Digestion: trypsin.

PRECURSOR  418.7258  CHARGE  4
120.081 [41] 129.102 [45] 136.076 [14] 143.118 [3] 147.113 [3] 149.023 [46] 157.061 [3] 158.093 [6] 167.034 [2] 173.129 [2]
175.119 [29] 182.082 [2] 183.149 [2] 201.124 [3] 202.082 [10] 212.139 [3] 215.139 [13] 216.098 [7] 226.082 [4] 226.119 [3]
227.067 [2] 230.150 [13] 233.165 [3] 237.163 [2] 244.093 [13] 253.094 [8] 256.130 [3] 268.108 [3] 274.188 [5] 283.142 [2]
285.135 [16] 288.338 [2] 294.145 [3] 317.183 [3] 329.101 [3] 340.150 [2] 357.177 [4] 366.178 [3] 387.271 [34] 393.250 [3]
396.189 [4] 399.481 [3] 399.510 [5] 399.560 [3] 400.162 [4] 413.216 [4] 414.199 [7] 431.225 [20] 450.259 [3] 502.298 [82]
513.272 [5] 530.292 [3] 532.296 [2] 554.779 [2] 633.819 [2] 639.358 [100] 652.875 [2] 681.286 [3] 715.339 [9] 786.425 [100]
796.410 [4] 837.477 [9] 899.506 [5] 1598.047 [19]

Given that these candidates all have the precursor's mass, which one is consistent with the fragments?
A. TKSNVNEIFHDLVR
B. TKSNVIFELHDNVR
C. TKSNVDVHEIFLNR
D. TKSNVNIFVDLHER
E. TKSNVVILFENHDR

A
The matched b and y ions number 12 for A, 6 for B, 5 for C, 5 for D and 5 for E.

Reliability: firm, 99%
Fragment assignments: y1 at 175.12 | y2 at 274.19 | y3 at 387.27 | y4 at 502.30 | y5 at 639.36 | y6 at 786.43 | y7 at 899.51 | y7 2+ at 450.26 | b2 at 230.15 | b3 at 317.18 | b4 at 431.23 | b5 at 530.29 | y1-NH3 at 158.09 | b2-H2O at 212.14 | b4-H2O at 413.22 | b4-NH3 at 414.20 | b5-NH3 at 513.27 | internal SN at 202.08 | internal NE-CO at 216.10 | internal NE-H2O at 226.08 | internal NE at 244.09 | internal HD at 253.09 | internal FH at 285.14 | internal NEI at 357.18 | internal HDL at 366.18 | internal FHD at 400.16 | F immonium at 120.08